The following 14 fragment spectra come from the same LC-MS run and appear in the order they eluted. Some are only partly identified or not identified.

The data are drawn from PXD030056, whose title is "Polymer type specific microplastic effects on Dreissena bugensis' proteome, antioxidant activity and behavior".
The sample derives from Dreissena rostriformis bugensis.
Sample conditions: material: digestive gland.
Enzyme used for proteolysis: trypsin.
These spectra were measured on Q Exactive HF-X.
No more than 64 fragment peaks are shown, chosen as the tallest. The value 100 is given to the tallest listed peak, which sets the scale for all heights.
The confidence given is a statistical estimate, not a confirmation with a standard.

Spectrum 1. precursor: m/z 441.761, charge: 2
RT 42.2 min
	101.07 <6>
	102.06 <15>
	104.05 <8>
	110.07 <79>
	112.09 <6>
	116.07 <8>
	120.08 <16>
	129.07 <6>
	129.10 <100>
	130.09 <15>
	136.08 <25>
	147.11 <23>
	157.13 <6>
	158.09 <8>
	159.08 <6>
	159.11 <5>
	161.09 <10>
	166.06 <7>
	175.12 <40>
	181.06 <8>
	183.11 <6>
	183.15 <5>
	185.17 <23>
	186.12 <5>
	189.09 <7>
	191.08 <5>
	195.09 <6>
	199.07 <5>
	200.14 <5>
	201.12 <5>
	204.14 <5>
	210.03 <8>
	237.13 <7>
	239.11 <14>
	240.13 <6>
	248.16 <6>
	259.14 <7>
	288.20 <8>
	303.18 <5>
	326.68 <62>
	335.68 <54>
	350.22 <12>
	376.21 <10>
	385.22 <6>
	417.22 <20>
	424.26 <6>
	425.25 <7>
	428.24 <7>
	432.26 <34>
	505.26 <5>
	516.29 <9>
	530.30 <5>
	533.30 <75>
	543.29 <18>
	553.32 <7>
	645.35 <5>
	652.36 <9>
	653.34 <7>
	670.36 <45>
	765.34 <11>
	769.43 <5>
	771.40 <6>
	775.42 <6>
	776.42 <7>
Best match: LVHTGVTR
Assignment confidence: 0.99
Alternative assignments: none in contention
Residues whose order the peaks leave open: G5-T7
Ions assigned:
110.07  immonium H
112.09  immonium R-NH3
158.09  y1-NH3
159.08  internal TG
175.12  y1
183.11  internal VT-H2O
185.17  a2
201.12  internal VT
237.13  internal VH
239.11  internal HT
259.14  y2-NH3
326.68  y6-H2O 2+
335.68  y6 2+
350.22  b3
376.21  y7-H2O 2+
385.22  y7 2+
432.26  y4
533.30  y5
652.36  y6-H2O
653.34  y6-NH3
670.36  y6
769.43  y7

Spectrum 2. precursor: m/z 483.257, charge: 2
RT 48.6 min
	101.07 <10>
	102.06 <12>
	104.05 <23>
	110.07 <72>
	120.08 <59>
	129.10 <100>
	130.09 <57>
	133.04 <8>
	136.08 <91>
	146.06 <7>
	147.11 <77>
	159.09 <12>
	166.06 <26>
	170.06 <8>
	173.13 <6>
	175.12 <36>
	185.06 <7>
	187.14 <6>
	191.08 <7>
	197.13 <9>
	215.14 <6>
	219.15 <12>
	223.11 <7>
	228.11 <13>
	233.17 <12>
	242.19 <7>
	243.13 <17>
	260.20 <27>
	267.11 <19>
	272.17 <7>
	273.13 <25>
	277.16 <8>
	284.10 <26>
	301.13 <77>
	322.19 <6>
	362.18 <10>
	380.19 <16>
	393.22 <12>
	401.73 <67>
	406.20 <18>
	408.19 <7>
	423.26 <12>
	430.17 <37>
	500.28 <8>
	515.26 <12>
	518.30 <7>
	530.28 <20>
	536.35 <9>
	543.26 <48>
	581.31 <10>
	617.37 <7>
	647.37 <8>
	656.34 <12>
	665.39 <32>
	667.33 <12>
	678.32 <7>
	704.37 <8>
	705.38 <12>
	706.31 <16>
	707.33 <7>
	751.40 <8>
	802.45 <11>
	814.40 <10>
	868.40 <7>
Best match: YHELYLK
Assignment confidence: 0.99
Alternative assignments: none in contention
Residues whose order the peaks leave open: none
Ions assigned:
102.06  immonium E
110.07  immonium H
129.10  y1-H2O
130.09  y1-NH3
136.08  immonium Y
147.11  y1
215.14  internal EL-CO
242.19  y2-H2O
243.13  internal EL
260.20  y2
267.11  internal HE
273.13  a2
277.16  internal LY
301.13  b2
362.18  internal HEL-H2O
380.19  internal HEL
401.73  y6 2+
406.20  internal ELY
423.26  y3
430.17  b3
515.26  a4
536.35  y4
543.26  b4
647.37  y5-H2O
665.39  y5
678.32  a5
706.31  b5
802.45  y6

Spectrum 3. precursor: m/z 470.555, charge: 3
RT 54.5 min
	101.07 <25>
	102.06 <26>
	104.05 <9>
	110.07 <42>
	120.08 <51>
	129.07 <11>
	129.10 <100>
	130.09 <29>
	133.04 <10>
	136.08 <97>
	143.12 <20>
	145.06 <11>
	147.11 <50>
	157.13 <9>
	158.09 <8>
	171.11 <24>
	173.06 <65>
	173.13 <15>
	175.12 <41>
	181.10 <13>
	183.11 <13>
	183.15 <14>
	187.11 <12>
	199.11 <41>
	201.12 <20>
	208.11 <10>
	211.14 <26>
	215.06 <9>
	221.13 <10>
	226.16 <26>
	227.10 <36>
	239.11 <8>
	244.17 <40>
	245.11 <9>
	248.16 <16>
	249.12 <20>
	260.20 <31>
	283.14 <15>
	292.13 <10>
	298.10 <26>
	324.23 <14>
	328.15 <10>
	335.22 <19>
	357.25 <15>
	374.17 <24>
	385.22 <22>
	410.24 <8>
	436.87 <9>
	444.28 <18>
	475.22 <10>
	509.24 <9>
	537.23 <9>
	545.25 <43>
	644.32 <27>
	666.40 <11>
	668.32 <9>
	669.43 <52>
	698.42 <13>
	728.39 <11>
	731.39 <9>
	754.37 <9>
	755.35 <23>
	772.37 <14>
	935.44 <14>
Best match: TPEFYQVC(cam)HTK
Assignment confidence: 0.99
Alternative assignments: none in contention
Residues whose order the peaks leave open: none
Ions assigned:
101.07  immonium Q
102.06  immonium E
110.07  immonium H
120.08  immonium F
129.10  y1-H2O
130.09  y1-NH3
133.04  immonium C(cam)
136.08  immonium Y
147.11  y1
171.11  a2
181.10  b2-H2O
199.11  b2
248.16  y2
328.15  b3
374.17  internal PEF
385.22  y3
436.87  y10 3+
475.22  b4
537.23  internal PEFY
545.25  y4
644.32  y5
754.37  y6-H2O
755.35  y6-NH3
772.37  y6
935.44  y7

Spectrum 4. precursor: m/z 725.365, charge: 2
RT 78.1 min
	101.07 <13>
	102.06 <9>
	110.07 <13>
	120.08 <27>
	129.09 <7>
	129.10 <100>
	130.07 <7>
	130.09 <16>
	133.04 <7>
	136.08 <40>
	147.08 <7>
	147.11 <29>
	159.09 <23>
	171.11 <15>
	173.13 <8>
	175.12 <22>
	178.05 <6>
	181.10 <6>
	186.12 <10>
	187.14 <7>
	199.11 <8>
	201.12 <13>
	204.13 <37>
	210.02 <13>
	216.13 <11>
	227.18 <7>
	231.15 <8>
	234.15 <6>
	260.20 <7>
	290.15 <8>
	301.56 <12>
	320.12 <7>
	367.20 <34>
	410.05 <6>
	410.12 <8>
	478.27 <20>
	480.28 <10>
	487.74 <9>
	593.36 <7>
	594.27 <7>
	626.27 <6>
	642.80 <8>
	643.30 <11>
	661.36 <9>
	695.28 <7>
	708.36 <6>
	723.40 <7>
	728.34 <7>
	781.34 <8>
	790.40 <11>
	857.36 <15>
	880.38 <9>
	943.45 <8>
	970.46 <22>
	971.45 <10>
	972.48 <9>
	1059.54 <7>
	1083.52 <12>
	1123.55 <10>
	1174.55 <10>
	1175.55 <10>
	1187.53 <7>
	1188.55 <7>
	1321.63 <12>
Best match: unidentified

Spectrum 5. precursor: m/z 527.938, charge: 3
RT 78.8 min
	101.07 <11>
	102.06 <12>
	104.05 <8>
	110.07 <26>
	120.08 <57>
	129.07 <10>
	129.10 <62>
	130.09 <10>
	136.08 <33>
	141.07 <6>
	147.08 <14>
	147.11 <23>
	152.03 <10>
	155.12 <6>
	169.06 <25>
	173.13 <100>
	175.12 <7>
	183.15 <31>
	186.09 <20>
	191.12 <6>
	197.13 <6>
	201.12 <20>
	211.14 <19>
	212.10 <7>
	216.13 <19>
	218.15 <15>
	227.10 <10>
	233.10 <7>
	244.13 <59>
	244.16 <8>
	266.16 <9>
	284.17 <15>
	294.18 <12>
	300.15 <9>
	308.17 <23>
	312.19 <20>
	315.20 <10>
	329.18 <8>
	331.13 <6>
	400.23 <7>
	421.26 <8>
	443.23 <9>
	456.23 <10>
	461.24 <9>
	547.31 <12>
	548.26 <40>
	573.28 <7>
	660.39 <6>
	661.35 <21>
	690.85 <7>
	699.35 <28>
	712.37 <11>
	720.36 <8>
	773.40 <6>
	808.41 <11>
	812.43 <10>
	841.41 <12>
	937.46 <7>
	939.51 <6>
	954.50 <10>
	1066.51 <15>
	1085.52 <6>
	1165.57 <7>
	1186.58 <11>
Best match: TVSKVEEFLSNEAK as its M+1 isotope
Assignment confidence: 0.90
Alternative assignments: none in contention
Residues whose order the peaks leave open: T1-V2, S3-K4, N11-E12
Ions assigned:
102.06  immonium E
120.08  immonium F
129.10  y1-H2O
130.09  y1-NH3
147.11  y1
173.13  a2
201.12  b2
218.15  y2
315.20  internal VSK
329.18  y3-H2O
331.13  internal SNE
443.23  y4-H2O
461.24  y4
548.26  y5
661.35  y6
690.85  y12 2+
773.40  b7
808.41  y7
937.46  y8
1066.51  y9
1165.57  y10

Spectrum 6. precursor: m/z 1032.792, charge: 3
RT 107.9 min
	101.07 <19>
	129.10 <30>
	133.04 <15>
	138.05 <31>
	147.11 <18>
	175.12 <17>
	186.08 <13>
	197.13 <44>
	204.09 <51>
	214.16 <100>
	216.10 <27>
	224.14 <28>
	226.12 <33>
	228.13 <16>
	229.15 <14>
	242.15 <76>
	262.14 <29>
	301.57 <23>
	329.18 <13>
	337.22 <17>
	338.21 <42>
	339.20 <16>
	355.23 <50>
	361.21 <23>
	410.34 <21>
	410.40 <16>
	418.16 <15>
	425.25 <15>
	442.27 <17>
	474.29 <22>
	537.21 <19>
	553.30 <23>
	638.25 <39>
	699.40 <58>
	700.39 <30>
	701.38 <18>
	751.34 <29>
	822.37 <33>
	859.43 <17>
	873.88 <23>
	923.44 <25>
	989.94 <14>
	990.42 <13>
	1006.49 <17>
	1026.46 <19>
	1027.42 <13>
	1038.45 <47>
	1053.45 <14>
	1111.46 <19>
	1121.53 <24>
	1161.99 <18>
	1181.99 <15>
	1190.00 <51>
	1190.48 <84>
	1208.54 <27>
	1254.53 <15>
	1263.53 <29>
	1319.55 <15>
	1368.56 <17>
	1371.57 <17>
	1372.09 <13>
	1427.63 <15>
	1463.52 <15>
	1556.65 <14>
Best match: QLLSQFGTDET(fo)EAQC(cam)EHSFC(cam)PELVDK
Assignment confidence: 0.20
Alternative assignments: QLLSQFGTDETEAQC(cam)EHS(fo)FC(cam)PELVDK (prob. 0.15); something unlisted (prob. 0.65)
Ions assigned, assuming the first:
101.07  a1
129.10  y1-H2O
133.04  immonium C(cam)
147.11  y1
214.16  a2
216.10  internal SQ
224.14  b2-H2O
242.15  b2
262.14  y2
329.18  internal LSQ
337.22  b3-H2O
338.21  b3-NH3
355.23  b3
361.21  y3
442.27  b4
474.29  y4
553.30  b5-NH3
700.39  y6
1111.46  y18 2+
1161.99  y19 2+
1181.99  y20-NH3 2+
1190.00  b20-H2O 2+
1190.48  y20 2+
1319.55  y22-NH3 2+
1368.56  b23 2+
1371.57  y23 2+

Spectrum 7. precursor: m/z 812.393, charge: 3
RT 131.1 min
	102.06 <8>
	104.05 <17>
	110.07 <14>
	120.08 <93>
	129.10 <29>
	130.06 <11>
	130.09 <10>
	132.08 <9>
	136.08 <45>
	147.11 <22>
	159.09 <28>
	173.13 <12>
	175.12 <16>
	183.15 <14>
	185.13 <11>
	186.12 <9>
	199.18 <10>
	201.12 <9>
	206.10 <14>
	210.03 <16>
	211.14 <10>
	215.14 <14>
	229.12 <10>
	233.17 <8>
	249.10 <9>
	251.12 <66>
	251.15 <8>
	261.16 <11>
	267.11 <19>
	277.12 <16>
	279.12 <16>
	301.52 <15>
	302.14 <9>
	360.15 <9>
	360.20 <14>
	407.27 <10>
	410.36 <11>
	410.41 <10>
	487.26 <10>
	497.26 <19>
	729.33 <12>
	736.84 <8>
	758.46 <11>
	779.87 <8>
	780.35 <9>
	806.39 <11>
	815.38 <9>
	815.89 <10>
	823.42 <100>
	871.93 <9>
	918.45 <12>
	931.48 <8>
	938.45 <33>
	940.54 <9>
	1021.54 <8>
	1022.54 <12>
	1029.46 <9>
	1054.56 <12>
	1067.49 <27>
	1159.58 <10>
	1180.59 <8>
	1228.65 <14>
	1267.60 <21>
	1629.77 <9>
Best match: MFETALLASGFSLEDPTQHANR
Assignment confidence: 0.99
Alternative assignments: none in contention
Residues whose order the peaks leave open: M1-F2, E3-L6, S9-F11, P16-Q18, A20-N21
Ions assigned:
102.06  immonium E
104.05  immonium M
110.07  immonium H
120.08  immonium F
173.13  internal SL-CO
175.12  y1
185.13  internal AL
201.12  internal SL
251.12  a2
277.12  internal FE
279.12  b2
302.14  internal ETA
360.20  y3
497.26  y4
779.87  y14 2+
806.39  precursor-H2O 3+
815.38  y15 2+
823.42  y7
871.93  y16 2+
938.45  y8
1067.49  y9
1180.59  y10
1267.60  y11
1629.77  y15

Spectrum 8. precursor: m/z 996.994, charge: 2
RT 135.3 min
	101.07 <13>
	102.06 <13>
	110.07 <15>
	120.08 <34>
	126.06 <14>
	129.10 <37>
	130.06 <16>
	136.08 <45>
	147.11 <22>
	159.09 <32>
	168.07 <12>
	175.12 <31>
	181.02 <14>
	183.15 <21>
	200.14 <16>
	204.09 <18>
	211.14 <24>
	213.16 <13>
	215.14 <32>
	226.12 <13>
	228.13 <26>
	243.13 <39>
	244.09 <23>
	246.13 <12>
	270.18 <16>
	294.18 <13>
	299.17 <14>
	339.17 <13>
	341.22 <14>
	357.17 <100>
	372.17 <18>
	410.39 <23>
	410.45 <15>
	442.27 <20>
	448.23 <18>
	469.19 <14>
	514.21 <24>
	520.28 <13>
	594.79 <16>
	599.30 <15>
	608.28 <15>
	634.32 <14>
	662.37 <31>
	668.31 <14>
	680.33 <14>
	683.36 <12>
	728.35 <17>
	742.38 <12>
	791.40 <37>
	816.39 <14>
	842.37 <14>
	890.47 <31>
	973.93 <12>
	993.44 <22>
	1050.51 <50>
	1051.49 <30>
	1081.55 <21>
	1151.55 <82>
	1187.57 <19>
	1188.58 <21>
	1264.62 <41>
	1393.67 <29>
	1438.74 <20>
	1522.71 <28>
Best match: IENLEQ(deam)LTC(cam)VETLC(cam)LR as its M+1 isotope
Assignment confidence: 0.90
Alternative assignments: none in contention
Residues whose order the peaks leave open: I1-E2, T12-L13, C14-L15
Ions assigned:
102.06  immonium E
175.12  y1
200.14  internal NL-CO
215.14  a2
228.13  internal NL
243.13  b2
244.09  internal EN
339.17  b3-H2O
357.17  b3
372.17  internal LEQ(deam)
448.23  y3
599.30  b5
662.37  y5
728.35  b6
791.40  y6
890.47  y7
1050.51  y8
1151.55  y9
1264.62  y10
1393.67  y11
1522.71  y12

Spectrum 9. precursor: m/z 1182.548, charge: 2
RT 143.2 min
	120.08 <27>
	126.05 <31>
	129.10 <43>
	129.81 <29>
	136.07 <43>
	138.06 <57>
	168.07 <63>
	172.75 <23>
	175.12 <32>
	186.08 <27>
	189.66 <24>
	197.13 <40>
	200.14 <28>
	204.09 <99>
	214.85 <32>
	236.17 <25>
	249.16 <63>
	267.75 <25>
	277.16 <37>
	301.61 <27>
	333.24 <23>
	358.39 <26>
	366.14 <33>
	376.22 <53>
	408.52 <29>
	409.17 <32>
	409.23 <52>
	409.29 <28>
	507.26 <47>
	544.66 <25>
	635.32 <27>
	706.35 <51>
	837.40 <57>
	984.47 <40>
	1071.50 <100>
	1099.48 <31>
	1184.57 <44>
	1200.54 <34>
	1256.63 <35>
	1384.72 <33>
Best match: YIGTQGGGMDQAISFMAQMGTAK as its M+1 isotope
Assignment confidence: 0.90
Alternative assignments: none in contention
Residues whose order the peaks leave open: Y1-I2, G3-A12, G20-K23
Ions assigned:
120.08  immonium F
129.10  y1-H2O
136.07  immonium Y
200.14  y2-H2O
249.16  a2
277.16  b2
376.22  y4
507.26  y5
635.32  y6
706.35  y7
837.40  y8
984.47  y9
1071.50  y10
1184.57  y11

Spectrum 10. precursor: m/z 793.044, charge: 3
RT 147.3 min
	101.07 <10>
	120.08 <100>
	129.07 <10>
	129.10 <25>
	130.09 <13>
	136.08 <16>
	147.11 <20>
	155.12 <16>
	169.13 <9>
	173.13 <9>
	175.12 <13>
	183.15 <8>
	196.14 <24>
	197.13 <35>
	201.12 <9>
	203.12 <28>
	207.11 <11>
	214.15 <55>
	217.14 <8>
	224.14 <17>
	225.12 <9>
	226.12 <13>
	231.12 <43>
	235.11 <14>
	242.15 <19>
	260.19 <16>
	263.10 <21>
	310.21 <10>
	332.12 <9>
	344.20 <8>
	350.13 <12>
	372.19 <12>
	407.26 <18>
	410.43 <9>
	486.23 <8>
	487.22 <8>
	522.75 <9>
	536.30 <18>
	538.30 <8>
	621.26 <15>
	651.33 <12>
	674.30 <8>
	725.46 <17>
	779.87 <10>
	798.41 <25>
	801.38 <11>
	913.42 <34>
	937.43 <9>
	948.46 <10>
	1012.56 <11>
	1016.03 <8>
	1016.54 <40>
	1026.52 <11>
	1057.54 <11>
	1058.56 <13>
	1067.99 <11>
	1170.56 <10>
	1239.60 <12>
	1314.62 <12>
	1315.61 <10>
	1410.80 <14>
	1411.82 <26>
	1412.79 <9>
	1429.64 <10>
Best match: QLFDSLDKDGSGSLDFDEFLK as its M+1 isotope
Assignment confidence: 0.99
Alternative assignments: none in contention
Residues whose order the peaks leave open: Q1-L2, F3-K8, G10-S11, G12-S13
Ions assigned:
101.07  a1
120.08  immonium F
129.10  y1-H2O
130.09  y1-NH3
147.11  y1
173.13  internal SL-CO
201.12  internal SL
214.15  a2
224.14  b2-H2O
225.12  b2-NH3
235.11  internal FD-CO
242.15  b2
260.19  y2
263.10  internal FD
332.12  internal FDS-H2O
350.13  internal FDS
372.19  b3-NH3
407.26  y3
486.23  b4-H2O
487.22  b4-NH3
522.75  b9-H2O 2+
536.30  y4
651.33  y5
798.41  y6
801.38  b7-H2O
913.42  y7
1026.52  y8
1067.99  y19 2+
1170.56  y10
1239.60  y11-H2O
1314.62  y12
1429.64  y13

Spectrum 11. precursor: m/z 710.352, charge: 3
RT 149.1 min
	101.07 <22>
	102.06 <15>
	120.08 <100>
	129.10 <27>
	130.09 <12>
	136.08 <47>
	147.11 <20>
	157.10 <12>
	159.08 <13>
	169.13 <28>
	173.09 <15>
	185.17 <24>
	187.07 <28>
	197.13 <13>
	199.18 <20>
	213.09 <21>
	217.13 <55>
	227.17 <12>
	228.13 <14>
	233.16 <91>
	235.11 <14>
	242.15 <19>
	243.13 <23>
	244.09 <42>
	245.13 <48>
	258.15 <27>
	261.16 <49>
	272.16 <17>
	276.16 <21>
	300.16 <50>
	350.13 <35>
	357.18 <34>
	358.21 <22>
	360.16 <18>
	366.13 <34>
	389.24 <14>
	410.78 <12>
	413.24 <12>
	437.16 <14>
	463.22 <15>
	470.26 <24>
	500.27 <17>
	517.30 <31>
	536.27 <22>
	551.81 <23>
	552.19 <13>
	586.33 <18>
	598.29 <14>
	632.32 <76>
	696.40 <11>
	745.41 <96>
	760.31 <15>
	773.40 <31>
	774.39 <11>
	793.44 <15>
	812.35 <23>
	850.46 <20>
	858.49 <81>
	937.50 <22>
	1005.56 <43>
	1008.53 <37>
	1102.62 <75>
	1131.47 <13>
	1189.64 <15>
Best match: LYADYADQSPFLLDQLEK
Assignment confidence: 0.99
Alternative assignments: none in contention
Residues whose order the peaks leave open: L1-D4, Y5-D7
Ions assigned:
101.07  immonium Q
102.06  immonium E
120.08  immonium F
129.10  y1-H2O
130.09  y1-NH3
136.08  immonium Y
147.11  y1
159.08  internal AD-CO
187.07  internal AD
199.18  internal LL-CO
217.13  internal PF-CO
227.17  internal LL
233.16  internal FL-CO
235.11  internal YA
242.15  internal QL
243.13  internal LE
244.09  internal DQ
245.13  internal PF
258.15  y2-H2O
261.16  internal FL
276.16  y2
350.13  internal YAD
357.18  internal LDQ
358.21  internal PFL
389.24  y3
463.22  b4
470.26  internal LLDQ
500.27  y4-NH3
517.30  y4
551.81  y9 2+
586.33  y10-H2O 2+
632.32  y5
745.41  y6
812.35  b7
858.49  y7
1005.56  y8
1102.62  y9
1189.64  y10

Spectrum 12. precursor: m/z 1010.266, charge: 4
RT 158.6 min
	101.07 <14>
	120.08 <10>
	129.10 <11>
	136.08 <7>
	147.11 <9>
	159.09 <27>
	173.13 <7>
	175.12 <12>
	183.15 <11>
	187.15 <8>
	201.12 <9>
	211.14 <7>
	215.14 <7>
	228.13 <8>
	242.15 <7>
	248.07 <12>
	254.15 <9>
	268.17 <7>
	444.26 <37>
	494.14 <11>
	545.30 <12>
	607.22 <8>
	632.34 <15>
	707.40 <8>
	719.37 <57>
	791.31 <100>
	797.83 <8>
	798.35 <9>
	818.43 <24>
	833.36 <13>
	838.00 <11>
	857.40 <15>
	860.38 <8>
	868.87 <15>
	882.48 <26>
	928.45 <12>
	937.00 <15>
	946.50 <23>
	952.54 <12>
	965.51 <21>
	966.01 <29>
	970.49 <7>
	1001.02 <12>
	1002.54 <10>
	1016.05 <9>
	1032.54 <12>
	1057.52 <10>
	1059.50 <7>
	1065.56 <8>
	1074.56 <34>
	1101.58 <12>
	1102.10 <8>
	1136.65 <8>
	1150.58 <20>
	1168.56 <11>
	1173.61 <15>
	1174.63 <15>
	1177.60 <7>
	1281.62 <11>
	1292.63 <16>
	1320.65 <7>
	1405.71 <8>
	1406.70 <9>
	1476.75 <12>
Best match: AAQQTDEILNSILPPREWTESGQLWVQQVSSTPATR as its M+1 isotope
Assignment confidence: 0.85
Alternative assignments: something unlisted (prob. 0.15)
Residues whose order the peaks leave open: A1-I8, N10-L13, P14-W25, P33-T35
Ions assigned:
101.07  immonium Q
159.09  immonium W
175.12  y1
444.26  y4
545.30  y5
632.34  y6
719.37  y7
818.43  y8
857.40  b8
946.50  y9
970.49  b9
1057.52  y10-NH3
1074.56  y10
1173.61  y11
1320.65  y23 2+
1476.75  b14-H2O

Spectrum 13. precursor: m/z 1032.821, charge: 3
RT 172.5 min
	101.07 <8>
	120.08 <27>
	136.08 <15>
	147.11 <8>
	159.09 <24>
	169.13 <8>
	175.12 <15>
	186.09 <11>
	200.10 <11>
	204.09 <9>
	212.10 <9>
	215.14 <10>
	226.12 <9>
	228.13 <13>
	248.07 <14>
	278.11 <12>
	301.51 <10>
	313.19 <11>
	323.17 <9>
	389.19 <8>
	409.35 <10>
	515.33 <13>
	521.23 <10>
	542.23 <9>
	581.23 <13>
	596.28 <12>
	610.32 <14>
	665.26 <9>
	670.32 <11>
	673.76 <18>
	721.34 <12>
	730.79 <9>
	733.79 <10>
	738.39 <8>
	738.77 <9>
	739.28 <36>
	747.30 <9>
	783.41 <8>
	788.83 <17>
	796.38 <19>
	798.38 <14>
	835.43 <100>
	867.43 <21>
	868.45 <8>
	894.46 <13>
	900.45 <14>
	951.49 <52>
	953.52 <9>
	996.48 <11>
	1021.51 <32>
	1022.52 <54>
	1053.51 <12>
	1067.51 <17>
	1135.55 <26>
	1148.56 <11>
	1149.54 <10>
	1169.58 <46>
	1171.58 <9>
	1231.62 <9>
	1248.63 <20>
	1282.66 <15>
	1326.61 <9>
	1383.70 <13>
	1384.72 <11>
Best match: QAIDDDC(cam)NQTGQMLAAILDWPQGTFASK as its M+2 isotope
Assignment confidence: 0.90
Alternative assignments: none in contention
Residues whose order the peaks leave open: Q1-A2, D4-D19, G23-S27
Ions assigned:
101.07  a1
120.08  immonium F
147.11  y1
159.09  immonium W
200.10  b2
313.19  b3
610.32  y6
738.39  y7
835.43  y8
1021.51  y9
1022.52  y9 iso1
1231.62  y11-H2O

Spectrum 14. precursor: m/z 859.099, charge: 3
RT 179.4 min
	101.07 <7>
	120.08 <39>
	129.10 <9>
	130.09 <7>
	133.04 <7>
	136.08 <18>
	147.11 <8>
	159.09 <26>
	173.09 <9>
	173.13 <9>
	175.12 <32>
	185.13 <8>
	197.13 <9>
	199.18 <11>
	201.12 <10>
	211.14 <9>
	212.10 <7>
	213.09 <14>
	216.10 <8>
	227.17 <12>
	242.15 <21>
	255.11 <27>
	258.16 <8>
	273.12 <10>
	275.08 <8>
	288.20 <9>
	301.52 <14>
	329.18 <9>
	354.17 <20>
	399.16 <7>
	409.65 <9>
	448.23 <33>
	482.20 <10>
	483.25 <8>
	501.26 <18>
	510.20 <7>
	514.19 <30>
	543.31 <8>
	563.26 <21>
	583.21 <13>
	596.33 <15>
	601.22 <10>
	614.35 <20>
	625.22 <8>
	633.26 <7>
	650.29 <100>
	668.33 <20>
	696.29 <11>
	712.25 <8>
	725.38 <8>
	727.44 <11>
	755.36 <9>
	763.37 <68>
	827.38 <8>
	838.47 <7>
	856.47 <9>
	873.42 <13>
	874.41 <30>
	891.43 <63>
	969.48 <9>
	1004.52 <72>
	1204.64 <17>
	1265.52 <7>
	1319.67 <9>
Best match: ATSQLLLEPDWDSILQISDC(cam)IR as its M+2 isotope
Assignment confidence: 0.99
Alternative assignments: none in contention
Residues whose order the peaks leave open: A1-T2, S3-L5, P9-W11, S13-I14
Ions assigned:
101.07  immonium Q
133.04  immonium C(cam)
159.09  immonium W
173.09  b2
173.13  internal SI-CO
175.12  y1
199.18  internal LL-CO
201.12  internal SI
213.09  internal PD
216.10  internal SQ
227.17  internal LL
242.15  internal QL
288.20  y2
329.18  internal SQL
399.16  internal PDW
448.23  y3
483.25  b5-H2O
501.26  b5
514.19  internal PDWD
563.26  y4
596.33  b6-H2O
601.22  internal PDWDS
614.35  b6
633.26  y5-NH3
650.29  y5
727.44  b7
763.37  y6
838.47  b8-H2O
856.47  b8
873.42  y7-H2O
874.41  y7-NH3
891.43  y7
1004.52  y8
1204.64  y10
1319.67  y11